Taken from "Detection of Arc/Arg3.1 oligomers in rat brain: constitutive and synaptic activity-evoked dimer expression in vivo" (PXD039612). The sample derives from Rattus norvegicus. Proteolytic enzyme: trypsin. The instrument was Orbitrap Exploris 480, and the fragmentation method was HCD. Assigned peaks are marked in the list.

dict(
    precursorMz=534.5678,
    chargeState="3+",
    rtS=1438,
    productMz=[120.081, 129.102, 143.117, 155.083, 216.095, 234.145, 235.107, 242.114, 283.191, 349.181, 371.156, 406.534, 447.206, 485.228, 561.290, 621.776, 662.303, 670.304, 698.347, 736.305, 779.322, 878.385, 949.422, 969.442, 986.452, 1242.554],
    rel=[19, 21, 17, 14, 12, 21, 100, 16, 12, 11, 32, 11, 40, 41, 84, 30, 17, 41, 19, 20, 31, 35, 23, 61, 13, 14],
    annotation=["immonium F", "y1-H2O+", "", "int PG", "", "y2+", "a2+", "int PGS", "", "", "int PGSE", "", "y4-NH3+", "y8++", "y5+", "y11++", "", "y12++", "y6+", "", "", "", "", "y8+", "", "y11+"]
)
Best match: DFPGSEPC(+71.04)HPTESK
Confidence in the match: tentative, 40%
Precursor neutral mass: 1600.682 Da